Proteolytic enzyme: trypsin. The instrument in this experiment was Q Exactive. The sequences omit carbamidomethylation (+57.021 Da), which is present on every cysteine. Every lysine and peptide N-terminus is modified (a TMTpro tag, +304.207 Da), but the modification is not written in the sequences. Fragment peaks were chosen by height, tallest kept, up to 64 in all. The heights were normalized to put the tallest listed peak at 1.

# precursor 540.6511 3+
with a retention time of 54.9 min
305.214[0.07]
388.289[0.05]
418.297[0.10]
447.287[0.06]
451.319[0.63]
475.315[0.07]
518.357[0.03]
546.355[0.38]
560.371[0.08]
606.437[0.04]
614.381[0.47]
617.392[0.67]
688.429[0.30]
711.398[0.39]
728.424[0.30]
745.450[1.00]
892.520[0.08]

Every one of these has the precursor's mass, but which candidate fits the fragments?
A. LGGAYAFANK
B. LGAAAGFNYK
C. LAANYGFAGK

B: LGAAAGFNYK. Compare the matched b and y ions: 3 for A, 10 for B and 3 for C.

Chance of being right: 0.99
Ions assigned: tag ion at 305.21, b1 at 418.30, y1 at 451.32, b2 at 475.32, a3 at 518.36, b3 at 546.36, y2 at 614.38, b4 at 617.39, b5 at 688.43, y3-NH3 at 711.40, y3 at 728.42, b6 at 745.45, b7 at 892.52